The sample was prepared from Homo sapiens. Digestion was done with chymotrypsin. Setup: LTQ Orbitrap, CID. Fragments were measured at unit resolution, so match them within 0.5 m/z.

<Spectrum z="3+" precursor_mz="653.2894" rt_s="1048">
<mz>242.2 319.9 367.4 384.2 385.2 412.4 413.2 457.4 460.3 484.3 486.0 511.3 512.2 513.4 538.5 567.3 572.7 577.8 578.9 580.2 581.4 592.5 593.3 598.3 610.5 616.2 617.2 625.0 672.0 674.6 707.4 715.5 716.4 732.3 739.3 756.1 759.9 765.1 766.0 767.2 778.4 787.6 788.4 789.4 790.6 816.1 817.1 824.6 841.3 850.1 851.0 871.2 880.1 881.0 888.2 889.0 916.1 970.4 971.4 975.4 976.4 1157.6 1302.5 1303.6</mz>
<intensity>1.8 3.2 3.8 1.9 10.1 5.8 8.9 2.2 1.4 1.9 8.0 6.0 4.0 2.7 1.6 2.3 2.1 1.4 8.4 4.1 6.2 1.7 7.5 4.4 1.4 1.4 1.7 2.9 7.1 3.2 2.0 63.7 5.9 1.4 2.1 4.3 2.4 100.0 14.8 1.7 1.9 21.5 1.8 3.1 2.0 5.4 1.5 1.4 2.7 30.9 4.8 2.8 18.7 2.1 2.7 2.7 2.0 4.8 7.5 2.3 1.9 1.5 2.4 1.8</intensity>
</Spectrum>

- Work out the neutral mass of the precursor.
  Neutral mass = 3 × (m/z − 1.00728) = 1956.846 Da.

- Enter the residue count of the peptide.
  Peptide length = 17 residues.

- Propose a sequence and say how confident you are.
  QMGIVSWGEGC(+57.02)DRDGKY
Estimated confidence: secure, 99%

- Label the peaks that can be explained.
  y5++ = 319.9, b4-NH3 = 413.2, y7++ = 457.4, b5-H2O = 511.3, y10++ = 578.9, b6-H2O = 598.3, y11++ = 672.0, y12++ = 715.5, y13++ = 765.1, b14-H2O++ = 787.6, y15++ = 850.1, b16-H2O++ = 880.1, b16++ = 889.0, y8 = 970.4, b9-NH3 = 971.4, b12-H2O = 1302.5, b12-H2O 13C = 1303.6

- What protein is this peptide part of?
  Prothrombin (F2, P00734), residues 584 to 600; it is shared, with other genes numbering 1.